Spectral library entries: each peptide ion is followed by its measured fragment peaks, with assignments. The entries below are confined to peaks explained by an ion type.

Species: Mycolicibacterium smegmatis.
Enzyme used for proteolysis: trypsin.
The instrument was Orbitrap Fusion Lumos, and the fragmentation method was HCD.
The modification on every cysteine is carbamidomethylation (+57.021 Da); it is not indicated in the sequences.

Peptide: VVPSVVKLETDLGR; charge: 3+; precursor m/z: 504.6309
1030.584:16 = y9
931.516:28 = y8
803.419:34 = y7
690.338:29 = y6
657.873:54 = y12^2 M+1
657.373:49 = y12^2
608.846:56 = y11^2
561.297:18 = y5
515.796:17 = y9^2
466.264:23 = y8^2
438.585:100 = y12^3
383.228:12 = b4
345.224:32 = y3
199.143:23 = b2
171.148:41 = a2
ID confidence: very strong

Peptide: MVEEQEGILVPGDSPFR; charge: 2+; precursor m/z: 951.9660
1543.775:2 = y14
1415.722:2 = y13 M+1
1414.722:2 = y13
1397.698:1 = y13-NH3
1286.668:8 = y12
1157.626:18 = y11
1128.552:2 = b10
1100.603:5 = y10
1029.487:3 = b9
987.521:31 = y9
916.405:4 = b8
874.438:25 = y8
803.321:5 = b7
775.370:100 = y7
758.345:4 = y7-NH3
746.299:4 = b6
678.318:3 = y6
617.256:3 = b5
600.234:1 = b5-NH3
506.270:32 = y4
489.200:5 = b4
419.239:3 = y3
402.211:2 = y3-NH3
387.150:6 = int EEQ
369.140:6 = int EEQ-H2O
360.157:4 = b3
358.159:2 = int VEE
315.128:2 = int QEG
259.092:3 = int EE
258.107:7 = int EQ
241.081:5 = int EE-H2O
240.097:3 = int EQ-H2O
231.115:7 = b2
203.120:9 = a2
175.118:3 = y1
ID confidence: very strong

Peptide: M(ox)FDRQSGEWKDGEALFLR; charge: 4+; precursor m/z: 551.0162
1153.468:13 = b9
920.477:53 = y8
903.394:18 = b8-CH4SO
805.454:17 = y7
685.337:31 = y17^3
619.390:43 = y5
548.353:40 = y4
535.266:100 = precursor-CH4SO^4 M+1
535.014:89 = precursor-CH4SO^4
435.269:68 = y3
288.202:22 = y2
267.114:17 = a2
175.118:21 = y1
159.091:12 = immonium W
ID confidence: very strong